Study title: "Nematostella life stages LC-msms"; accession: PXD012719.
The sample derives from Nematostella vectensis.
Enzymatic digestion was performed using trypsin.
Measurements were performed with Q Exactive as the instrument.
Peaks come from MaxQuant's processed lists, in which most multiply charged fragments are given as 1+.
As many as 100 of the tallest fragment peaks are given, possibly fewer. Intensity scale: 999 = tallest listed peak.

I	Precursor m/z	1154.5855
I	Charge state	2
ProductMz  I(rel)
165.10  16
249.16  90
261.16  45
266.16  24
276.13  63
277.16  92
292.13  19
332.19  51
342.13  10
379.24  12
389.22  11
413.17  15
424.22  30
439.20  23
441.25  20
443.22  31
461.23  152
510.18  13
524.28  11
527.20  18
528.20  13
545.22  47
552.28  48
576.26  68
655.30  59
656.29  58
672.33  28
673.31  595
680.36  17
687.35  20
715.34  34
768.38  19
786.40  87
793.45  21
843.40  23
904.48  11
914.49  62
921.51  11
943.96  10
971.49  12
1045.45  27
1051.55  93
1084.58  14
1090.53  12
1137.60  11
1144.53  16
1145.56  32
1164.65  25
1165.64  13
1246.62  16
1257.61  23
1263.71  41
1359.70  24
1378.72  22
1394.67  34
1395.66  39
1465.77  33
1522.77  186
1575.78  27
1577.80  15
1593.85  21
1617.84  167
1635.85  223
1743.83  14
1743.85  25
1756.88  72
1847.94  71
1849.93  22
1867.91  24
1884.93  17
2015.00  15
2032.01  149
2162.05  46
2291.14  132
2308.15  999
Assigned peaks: y2 at 261.16, y3 at 332.19, y4 at 461.23, y5 at 576.26, y6 at 673.31, y7 at 786.40, y8 at 914.49, y9 at 1051.55, y10 at 1164.65, y11 at 1263.71, y12 at 1378.72, y13 at 1465.77, y14 at 1593.85, y15 at 1756.88, y16 at 1884.93, y17 at 2032.01, b2 at 277.16, b3 at 424.22, b4 at 552.28, b5 at 715.34, b6 at 843.40, b8 at 1045.45, b9 at 1144.53, b10 at 1257.61, b11 at 1394.67, b12 at 1522.77, b13 at 1635.85, b15 at 1847.94, b18 at 2162.05, y4-H2O at 443.22, y6-H2O at 655.30, y6-NH3 at 656.29, y7-H2O at 768.38, y14-H2O at 1575.78, y16-NH3 at 1867.91, y17-NH3 at 2015.00, b13-H2O at 1617.84, a2 at 249.16, a4 at 524.28, a5 at 687.35, prec-H2O(2+) at 1145.56, prec at 2308.15, HK internal at 266.16, FQ internal at 276.13, QY internal at 292.13, PN(deam)E internal at 342.13, IHK internal at 379.24, IFQ internal at 389.22, PN(deam)EA internal at 413.17, FQY internal at 439.20, b11 13C at 1395.66
Peptide candidates:
* YIFQYQSDVIHKIPN(deam)EANK (confident)
Calculated mass: 2307.1535 Da; Precursor error: +1.3 ppm; Bonds covered: 17 of 18; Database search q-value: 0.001; Protein match: Vitellogenin (NEMVEDRAFT_v1g205229, A7S177); Protein positions: 22-40; Species: Nematostella vectensis; Observed mass: 2307.156 Da; Residues whose order the peaks leave open: Y1-I2